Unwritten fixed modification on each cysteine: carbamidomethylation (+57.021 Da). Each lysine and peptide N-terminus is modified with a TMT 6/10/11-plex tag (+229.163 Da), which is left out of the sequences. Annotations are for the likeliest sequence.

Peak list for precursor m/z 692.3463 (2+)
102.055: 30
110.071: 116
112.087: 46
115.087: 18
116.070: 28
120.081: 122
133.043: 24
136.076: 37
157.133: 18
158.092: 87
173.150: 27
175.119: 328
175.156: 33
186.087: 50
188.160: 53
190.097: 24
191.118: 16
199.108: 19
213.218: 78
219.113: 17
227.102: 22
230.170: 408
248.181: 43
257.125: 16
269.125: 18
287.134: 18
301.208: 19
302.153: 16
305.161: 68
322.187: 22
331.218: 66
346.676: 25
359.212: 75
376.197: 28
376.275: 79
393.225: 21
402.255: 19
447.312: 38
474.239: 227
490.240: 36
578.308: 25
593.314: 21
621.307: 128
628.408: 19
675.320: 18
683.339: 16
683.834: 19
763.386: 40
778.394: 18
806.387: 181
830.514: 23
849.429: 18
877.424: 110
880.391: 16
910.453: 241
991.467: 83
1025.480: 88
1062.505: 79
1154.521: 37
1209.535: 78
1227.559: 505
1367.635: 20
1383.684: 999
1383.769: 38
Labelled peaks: 102.055 immonium E, 112.087 immonium R-NH3, 120.081 immonium F, 158.092 y_1-NH3, 175.119 y_1, 186.087 internal AN, 191.118 internal FA-CO, 219.113 internal FA, 230.170 whole tag, 257.125 internal ANA, 305.161 y_2-NH3, 322.187 y_2, 331.218 a_1, 346.676 y_6^2, 359.212 b_1, 376.197 y_3-NH3, 393.225 y_3, 474.239 b_2, 490.240 y_4-NH3, 578.308 y_5, 593.314 a_3, 621.307 b_3, 675.320 y_6-NH3, 683.339 parent-H2O^2, 683.834 parent-NH3^2, 763.386 y_7, 778.394 a_5, 806.387 b_5, 849.429 a_6, 877.424 b_6, 910.453 y_8, 991.467 b_7, 1025.480 y_9, 1062.505 b_8, 1383.684 parent
Putative peptide: EDFANANAFR
Confidence: secure, 99%
Error: -0.1 ppm
Share of listed intensity explained: 72%
Bonds covered: 9 of 9
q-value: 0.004
Protein: NADP-dependent malic enzyme, mitochondrial (ME3, Q16798)
Measured neutral mass: 1382.678 Da
Order not fixed by the main ion series: none

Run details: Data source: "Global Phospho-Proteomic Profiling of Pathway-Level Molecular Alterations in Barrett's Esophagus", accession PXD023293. Sample from Homo sapiens. Sample details: material: esophageal biopsy; multiplexed: Barrett's esophagus, paired adjacent normal and non-Barrett's control biopsies. Protease: trypsin. Run on Q Exactive HF-X. Fragment peaks have been charge-reduced to 1+ wherever their charge could be determined.